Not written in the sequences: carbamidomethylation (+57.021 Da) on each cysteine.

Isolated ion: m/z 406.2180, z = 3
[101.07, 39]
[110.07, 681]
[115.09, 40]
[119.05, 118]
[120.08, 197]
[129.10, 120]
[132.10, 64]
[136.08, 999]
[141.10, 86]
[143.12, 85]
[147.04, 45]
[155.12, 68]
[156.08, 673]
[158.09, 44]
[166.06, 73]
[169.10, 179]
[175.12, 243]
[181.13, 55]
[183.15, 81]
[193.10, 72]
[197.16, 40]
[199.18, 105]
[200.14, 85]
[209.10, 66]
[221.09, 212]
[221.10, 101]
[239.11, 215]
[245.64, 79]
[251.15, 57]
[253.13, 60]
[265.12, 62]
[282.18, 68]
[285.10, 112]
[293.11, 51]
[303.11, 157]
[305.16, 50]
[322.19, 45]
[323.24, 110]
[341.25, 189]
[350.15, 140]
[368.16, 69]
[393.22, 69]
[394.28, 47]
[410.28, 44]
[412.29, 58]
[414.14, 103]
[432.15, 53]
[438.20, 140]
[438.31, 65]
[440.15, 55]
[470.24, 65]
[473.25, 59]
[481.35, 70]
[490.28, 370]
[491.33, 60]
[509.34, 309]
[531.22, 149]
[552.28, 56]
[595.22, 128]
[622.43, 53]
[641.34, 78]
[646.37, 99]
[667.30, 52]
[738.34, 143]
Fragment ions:
156.08: y1
303.11: y2
432.15: y3
595.22: y4
341.25: b3
438.31: b4
509.34: b5
622.43: b6
239.11: y2-CH4SO
285.10: y2-H2O
368.16: y3-CH4SO
414.14: y3-H2O
531.22: y4-CH4SO
323.24: b3-H2O
491.33: b5-H2O
481.35: a5
141.10: int(PA-CO)
169.10: int(PA)
265.12: int(YE-CO)
282.18: int(PAI)
293.11: int(YE)
440.15: int(YEM(+15.99))
110.07: immonium H
136.08: immonium Y
Ranking:
  KLVPAIYEM(+15.99)H (99%)
Bonds covered: 7 of 9; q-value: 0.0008; Source protein: Glucose-6-phosphate 1-dehydrogenase (zwf, P29686); Taxon: Synechococcus elongatus; Precursor neutral mass: 1215.632 Da; Cleavage: one end was not made by the enzyme; Residues the ladder does not order: K1-V3

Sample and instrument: Sample origin: Synechococcus elongatus PCC 7942 = FACHB-805. Sample conditions: strain: PCC 7942; material: isolated thylakoid membranes; genotype: wild type; medium: BG11; treatment: growth light (40 µmol photons m-2 s-1); time: 14 days. Digestion was done with trypsin. The experiment used Q Exactive as its mass spectrometer.